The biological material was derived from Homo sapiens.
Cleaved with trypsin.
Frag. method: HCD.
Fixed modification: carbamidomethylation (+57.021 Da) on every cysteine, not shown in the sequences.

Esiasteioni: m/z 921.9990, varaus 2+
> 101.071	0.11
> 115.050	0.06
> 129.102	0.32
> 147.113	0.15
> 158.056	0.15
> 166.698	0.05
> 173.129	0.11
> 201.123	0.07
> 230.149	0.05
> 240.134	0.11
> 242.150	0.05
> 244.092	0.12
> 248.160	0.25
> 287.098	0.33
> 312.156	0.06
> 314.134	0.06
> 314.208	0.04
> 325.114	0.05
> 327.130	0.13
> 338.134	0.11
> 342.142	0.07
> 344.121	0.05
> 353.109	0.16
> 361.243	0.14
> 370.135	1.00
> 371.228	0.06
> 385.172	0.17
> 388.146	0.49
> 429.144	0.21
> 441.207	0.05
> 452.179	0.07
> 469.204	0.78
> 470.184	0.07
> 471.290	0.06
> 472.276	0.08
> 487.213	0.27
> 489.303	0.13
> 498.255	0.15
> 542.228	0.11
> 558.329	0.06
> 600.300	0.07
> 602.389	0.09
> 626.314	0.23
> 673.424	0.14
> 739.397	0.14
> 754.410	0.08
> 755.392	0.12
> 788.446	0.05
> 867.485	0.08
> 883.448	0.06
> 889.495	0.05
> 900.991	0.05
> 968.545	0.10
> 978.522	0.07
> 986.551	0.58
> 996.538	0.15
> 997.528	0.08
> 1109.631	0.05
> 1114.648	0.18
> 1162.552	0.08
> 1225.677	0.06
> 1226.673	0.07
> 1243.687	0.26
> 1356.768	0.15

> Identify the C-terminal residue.
The residue is lysine (K).

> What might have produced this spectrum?
(carb)-NETVIEKPTDALQITK (prob. 99%)

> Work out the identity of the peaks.
- 101.071: imm Q
- 129.102: y1-H2O
- 147.113: y1
- 158.056: b1
- 173.129: int(TV-CO)
- 201.123: int(TV)
- 230.149: y2-H2O
- 242.150: int(LQ)
- 248.160: y2
- 287.098: b2
- 314.134: int(PTD)
- 314.208: int(TVI)
- 361.243: y3
- 370.135: b3-H2O
- 371.228: int(IEK)
- 385.172: int(PTDA)
- 388.146: b3
- 469.204: b4-H2O
- 470.184: b4-NH3
- 471.290: y4-H2O
- 472.276: y4-NH3
- 487.213: b4
- 489.303: y4
- 498.255: int(PTDAL)
- 600.300: b5
- 602.389: y5
- 626.314: int(PTDALQ)
- 673.424: y6
- 788.446: y7
- 889.495: y8
- 968.545: y9-H2O
- 986.551: y9
- 1114.648: y10
- 1225.677: y11-H2O
- 1226.673: y11-H2O isotope
- 1243.687: y11
- 1356.768: y12